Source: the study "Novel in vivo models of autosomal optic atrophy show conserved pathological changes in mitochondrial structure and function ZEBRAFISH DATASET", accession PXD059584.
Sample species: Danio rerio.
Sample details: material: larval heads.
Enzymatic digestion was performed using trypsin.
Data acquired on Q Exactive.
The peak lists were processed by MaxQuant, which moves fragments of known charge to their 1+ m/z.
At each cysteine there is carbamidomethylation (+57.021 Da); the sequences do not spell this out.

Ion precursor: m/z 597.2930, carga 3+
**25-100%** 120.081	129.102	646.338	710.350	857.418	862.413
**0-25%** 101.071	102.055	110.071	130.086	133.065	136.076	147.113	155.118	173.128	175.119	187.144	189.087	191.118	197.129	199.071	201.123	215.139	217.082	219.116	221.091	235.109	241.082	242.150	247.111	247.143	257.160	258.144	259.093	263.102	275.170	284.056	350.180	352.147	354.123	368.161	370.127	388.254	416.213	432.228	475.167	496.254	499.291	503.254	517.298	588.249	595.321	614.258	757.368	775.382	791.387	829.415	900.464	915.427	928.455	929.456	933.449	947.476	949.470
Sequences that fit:
- KFGYVDFASEEELQK 0.99
Molecular formula: C82H120N18O27
Calculated monoisotopic mass: 1788.8570 Da
From protein: Nucleolin (ncl, F1R6L6)
Position in protein: 328-342
Taxon: Danio rerio
Measured neutral mass: 1788.857 Da
Order not fixed by the main ion series: K1-Y4
Annotation: imm. Q (101.071), imm. E (102.055), imm. F (120.081), y1-H2O (129.102), y1-NH3 (130.086), imm. Y (136.076), y1 (147.113), internal SE-CO (189.087), internal SE-H2O (199.071), internal SE (217.082), internal GY (221.091), internal DF-CO (235.109), internal EE-H2O (241.082), internal LQ (242.150), y2-H2O (257.160), y2-NH3 (258.144), internal EE (259.093), internal DF (263.102), y2 (275.170), internal FGY (368.161), y3 (388.254), internal SEEE (475.167), b4 (496.254), y4-H2O (499.291), y4 (517.298), b5 (595.321), y5 (646.338), b6 (710.350), y6-H2O (757.368), y6 (775.382), b7 (857.418), y7 (862.413), a8 (900.464), b8 (928.455), b8 isotope (929.456), y8 (933.449)